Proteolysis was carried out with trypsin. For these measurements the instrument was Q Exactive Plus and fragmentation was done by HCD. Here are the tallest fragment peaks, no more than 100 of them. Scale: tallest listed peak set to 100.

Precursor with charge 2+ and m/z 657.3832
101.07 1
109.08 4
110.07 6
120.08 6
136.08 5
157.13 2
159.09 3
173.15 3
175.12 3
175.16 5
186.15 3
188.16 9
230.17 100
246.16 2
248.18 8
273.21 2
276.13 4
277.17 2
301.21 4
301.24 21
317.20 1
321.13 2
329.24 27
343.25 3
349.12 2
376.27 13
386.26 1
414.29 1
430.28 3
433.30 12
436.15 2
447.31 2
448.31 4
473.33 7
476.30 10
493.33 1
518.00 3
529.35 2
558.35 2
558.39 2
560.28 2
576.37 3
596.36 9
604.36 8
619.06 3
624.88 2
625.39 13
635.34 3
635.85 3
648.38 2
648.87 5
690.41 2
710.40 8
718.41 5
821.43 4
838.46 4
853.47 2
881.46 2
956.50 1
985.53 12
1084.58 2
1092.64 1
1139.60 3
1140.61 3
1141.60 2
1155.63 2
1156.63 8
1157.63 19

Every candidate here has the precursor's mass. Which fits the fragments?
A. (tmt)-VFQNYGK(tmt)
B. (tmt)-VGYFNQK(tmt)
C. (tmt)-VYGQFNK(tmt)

(tmt)-VFQNYGK(tmt) (A). Series b and y, matched ions: 11 for A, 4 for B and 3 for C.

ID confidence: 99%
Assigned peaks: 376.27 y1 | 433.30 y2 | 596.36 y3 | 710.40 y4 | 838.46 y5 | 985.53 y6 | 329.24 b1 | 476.30 b2 | 604.36 b3 | 718.41 b4 | 881.46 b5 | 821.43 y5-NH3 | 301.24 a1 | 448.31 a2 | 576.37 a3 | 690.41 a4 | 648.38 p-H2O^2 | 648.87 p-NH3^2 | 101.07 imm(Q) | 120.08 imm(F) | 136.08 imm(Y) | 230.17 intact tag